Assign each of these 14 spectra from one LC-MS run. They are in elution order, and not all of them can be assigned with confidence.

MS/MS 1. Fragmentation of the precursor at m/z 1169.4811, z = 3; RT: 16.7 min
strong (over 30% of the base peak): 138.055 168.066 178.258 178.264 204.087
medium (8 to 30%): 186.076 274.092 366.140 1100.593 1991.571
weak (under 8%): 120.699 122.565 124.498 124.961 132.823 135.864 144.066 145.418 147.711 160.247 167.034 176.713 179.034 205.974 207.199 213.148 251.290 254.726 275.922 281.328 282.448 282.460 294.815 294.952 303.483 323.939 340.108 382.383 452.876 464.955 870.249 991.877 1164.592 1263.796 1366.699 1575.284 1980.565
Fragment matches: none
Best hit: no confident match

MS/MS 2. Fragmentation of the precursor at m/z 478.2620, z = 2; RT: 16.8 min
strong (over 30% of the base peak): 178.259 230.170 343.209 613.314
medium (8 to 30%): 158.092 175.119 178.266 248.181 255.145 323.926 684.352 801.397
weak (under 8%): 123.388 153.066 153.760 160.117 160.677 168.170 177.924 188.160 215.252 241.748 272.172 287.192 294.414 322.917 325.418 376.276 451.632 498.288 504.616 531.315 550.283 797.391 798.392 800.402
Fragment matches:
mz,ion
175.119,y1 +R
272.172,y2 +P
343.209,y3 +A
287.192,b1 +(tmt)-G
498.288,b4 +PGG
613.314,b5 +D
684.352,b6 +A
158.092,y1-NH3
255.145,y2-NH3
230.170,tag ion
Best hit: (tmt)-GPGGDAPR (prob. 0.75)

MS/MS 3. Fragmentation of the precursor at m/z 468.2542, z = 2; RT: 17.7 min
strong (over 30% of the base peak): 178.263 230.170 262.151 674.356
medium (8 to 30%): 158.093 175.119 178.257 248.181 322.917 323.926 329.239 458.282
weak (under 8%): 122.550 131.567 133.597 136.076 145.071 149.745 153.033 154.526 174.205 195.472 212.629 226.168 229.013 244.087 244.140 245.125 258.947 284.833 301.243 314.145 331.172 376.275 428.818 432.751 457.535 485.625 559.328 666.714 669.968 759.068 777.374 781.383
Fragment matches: none
Best hit: unassigned

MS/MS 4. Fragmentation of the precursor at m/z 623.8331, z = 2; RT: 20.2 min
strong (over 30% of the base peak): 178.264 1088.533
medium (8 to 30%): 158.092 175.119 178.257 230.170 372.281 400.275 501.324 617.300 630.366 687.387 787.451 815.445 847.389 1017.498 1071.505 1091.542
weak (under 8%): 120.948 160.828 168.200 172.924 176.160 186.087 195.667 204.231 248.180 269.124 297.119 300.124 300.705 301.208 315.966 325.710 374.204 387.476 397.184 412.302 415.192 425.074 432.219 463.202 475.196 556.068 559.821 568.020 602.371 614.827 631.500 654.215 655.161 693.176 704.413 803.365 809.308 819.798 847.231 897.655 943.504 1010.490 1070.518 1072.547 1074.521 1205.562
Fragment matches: none
Best hit: not identified

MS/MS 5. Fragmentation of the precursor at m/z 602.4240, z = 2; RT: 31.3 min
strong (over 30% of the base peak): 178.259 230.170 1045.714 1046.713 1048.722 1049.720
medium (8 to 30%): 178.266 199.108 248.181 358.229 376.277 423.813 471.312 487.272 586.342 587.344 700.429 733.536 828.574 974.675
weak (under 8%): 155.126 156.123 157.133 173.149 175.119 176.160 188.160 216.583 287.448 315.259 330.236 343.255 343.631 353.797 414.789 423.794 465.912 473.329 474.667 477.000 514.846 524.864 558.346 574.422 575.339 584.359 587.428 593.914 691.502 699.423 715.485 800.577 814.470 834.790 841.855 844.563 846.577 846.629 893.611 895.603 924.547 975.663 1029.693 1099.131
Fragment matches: none
Best hit: no peptide assigned

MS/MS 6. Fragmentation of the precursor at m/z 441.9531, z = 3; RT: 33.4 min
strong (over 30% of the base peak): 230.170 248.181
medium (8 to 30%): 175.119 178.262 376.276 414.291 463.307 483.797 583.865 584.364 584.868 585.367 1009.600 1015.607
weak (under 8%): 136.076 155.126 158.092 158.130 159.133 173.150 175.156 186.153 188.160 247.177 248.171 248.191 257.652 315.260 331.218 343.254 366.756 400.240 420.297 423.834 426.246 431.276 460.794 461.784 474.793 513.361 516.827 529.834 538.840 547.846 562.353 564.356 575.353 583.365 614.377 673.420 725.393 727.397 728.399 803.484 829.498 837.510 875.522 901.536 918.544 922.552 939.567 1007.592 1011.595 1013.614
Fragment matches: none
Best hit: unassigned

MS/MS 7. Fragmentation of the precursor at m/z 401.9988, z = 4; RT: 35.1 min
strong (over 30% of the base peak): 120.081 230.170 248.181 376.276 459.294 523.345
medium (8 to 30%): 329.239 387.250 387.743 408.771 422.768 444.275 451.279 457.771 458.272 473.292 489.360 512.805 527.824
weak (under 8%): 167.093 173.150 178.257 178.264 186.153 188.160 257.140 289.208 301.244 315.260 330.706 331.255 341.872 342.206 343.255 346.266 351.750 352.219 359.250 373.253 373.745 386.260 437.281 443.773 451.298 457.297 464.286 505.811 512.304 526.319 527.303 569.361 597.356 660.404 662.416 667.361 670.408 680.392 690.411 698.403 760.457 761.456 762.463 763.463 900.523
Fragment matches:
mz,ion
376.276,y1 +K(tmt)
523.345,y2 +F
660.404,y3 +H
330.706,y3²⁺
761.456,y4 +T
422.768,b5²⁺
473.292,b6²⁺ +T
359.250,y1-NH3
464.286,b6-H2O²⁺
120.081,Imm-F
230.170,tag ion
Best hit: (tmt)-MIIRTTHFK(tmt) (prob. 0.60)

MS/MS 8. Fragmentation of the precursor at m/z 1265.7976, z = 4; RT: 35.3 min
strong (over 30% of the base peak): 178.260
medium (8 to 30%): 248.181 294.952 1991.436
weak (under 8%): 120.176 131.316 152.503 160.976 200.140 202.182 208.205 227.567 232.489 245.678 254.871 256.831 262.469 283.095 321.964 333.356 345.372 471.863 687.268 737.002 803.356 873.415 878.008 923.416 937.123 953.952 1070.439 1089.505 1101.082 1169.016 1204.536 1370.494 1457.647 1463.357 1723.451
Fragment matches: none
Best hit: unknown

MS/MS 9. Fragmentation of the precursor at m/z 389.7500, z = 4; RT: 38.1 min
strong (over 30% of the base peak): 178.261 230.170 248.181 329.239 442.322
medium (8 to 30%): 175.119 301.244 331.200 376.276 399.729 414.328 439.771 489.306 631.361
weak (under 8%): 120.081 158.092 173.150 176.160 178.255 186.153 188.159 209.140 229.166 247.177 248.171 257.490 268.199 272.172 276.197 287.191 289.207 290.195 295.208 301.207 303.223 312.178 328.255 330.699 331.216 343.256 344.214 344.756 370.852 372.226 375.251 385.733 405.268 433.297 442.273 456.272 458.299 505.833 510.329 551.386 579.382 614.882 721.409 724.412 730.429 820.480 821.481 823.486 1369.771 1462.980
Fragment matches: none
Best hit: no confident match

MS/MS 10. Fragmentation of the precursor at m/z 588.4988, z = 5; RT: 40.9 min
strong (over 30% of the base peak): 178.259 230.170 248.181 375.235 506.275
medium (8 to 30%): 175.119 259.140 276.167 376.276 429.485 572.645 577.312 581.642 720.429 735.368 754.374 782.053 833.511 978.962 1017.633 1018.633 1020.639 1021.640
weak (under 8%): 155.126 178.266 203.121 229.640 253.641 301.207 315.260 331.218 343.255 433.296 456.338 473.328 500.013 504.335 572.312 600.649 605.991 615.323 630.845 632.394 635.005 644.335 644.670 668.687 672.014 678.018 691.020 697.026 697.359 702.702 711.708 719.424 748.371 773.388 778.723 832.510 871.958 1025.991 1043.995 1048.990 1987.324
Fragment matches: none
Best hit: none found

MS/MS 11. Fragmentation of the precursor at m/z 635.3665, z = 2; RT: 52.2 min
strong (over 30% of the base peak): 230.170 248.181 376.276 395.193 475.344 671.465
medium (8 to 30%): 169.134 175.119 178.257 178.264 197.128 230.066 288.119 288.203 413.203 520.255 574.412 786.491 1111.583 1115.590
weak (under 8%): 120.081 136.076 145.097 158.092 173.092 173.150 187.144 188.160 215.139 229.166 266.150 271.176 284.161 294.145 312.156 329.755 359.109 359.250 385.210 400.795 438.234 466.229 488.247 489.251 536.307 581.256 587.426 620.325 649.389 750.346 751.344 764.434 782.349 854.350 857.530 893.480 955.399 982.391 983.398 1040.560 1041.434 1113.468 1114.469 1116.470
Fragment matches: none
Best hit: unassigned

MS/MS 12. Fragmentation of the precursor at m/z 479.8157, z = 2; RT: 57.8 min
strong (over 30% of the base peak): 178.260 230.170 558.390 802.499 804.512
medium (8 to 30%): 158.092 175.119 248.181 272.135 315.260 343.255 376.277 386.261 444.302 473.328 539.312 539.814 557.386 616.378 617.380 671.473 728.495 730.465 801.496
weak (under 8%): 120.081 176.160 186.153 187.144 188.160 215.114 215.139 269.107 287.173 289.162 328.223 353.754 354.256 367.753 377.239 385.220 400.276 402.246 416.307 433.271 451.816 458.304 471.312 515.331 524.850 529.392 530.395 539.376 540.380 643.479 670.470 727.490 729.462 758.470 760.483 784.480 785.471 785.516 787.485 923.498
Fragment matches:
mz,ion
175.119,y1 +R
289.162,y3 +GG
402.246,y4 +L
515.331,y5 +L
616.378,y6 +T
343.255,b1 +(tmt)-L
444.302,b2 +T
557.386,b3 +L
670.470,b4 +L
727.490,b5 +G
158.092,y1-NH3
215.114,y2-NH3
272.135,y3-NH3
385.220,y4-NH3
539.376,b3-H2O
315.260,a1
416.307,a2
529.392,a3
328.223,internal TLL
230.170,tag ion
Best hit: (tmt)-LTLLGGR (prob. 0.95)
Calculated mass: 957.6174 Da
Intensity explained: 36%
Bond coverage: 6 of 6
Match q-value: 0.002

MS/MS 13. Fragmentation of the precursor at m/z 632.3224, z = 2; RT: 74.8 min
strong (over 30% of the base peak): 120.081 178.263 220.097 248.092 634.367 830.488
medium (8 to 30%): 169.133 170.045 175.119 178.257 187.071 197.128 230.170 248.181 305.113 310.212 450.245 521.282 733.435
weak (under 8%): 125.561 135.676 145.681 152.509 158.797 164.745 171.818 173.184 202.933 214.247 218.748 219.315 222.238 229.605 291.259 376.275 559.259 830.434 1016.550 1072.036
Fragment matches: none
Best hit: no reliable match

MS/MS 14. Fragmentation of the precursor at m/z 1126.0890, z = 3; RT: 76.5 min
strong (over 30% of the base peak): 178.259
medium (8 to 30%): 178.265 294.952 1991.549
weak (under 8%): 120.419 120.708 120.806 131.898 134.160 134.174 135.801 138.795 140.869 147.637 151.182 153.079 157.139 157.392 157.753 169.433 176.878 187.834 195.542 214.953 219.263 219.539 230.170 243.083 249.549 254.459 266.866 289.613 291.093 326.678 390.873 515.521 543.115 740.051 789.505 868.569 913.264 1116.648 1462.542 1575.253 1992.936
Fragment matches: none
Best hit: unassigned

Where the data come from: Origin (species): Cricetulus griseus. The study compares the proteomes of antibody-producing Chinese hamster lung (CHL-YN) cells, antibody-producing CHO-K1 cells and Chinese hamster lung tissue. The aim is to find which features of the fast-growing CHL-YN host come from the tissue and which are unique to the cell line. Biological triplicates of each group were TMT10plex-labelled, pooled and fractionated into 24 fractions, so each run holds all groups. Recorded for this sample: tmt channels: CHO-K1-IgG cells, CHL-YN-IgG cells, lung tissue (triplicates); fraction: 23. The peptides come from proteins digested with trypsin. Instrument: Orbitrap Fusion Lumos; fragmentation: HCD.